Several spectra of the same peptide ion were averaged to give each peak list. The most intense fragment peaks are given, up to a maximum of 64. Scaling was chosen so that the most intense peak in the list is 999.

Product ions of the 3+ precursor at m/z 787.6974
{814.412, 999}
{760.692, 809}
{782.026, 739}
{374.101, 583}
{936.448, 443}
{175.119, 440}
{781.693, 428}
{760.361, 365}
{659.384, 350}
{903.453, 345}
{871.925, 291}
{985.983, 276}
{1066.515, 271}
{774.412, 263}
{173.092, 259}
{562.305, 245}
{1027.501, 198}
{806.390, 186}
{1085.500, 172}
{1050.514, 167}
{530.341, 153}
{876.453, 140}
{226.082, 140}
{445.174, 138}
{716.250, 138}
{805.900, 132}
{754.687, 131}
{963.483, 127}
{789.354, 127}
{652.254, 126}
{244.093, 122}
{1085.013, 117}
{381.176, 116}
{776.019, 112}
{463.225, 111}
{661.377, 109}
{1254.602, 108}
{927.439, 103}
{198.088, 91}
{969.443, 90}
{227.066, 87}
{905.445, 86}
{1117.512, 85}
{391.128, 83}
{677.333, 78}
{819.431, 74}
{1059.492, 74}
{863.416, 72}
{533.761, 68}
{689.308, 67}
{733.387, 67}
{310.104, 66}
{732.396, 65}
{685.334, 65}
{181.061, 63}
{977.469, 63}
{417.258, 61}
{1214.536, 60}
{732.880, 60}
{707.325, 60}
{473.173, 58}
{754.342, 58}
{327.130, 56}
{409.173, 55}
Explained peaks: 175.119 y1 +R | 417.258 y3 +NK | 530.341 y4 +I | 659.384 y5 +E | 774.412 y6 +D | 903.453 y7 +E | 1066.515 y8 +Y | 533.761 y8 2+ | 732.880 y11 2+ +RNK | 814.412 y12 2+ +Y | 871.925 y13 2+ +D | 936.448 y14 2+ +E | 985.983 y15 2+ +V | 1059.492 y16 2+ +M[+15.9949] | 244.093 b2 +QD | 391.128 b3 +M[+15.9949] | 805.900 y12-NH3 2+ | 863.416 y13-NH3 2+ | 927.439 y14-H2O 2+ | 977.469 y15-NH3 2+ | 1027.501 y16-CH4SO 2+ | 226.082 b2-H2O | 227.066 b2-NH3 | 327.130 b3-CH4SO | 374.101 b3-NH3 | 473.173 b4-NH3 | 716.250 b6-H2O | 781.693 precursor-H2O 3+ | 782.026 precursor-NH3 3+ | 562.305 YRNK internal | 733.387 y11 2+ iso1 | 806.390 y12-NH3 2+ iso1
Top hit: QDM[+15.9949]VEDYRNKYEDEINKR (confident, 99%)
PTMs: oxidation on M3
Elemental formula: C98H153N29O37S
Calculated monoisotopic mass: 2360.0703 Da
Matched intensity: 64%
Backbone bonds with an ion: 13 of 17
Source protein: Keratin, type II cytoskeletal 1 (KRT1, P04264)
Location: 260-277
Taxon: Homo sapiens

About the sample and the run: The sample is from Homo sapiens. These are HCD spectra.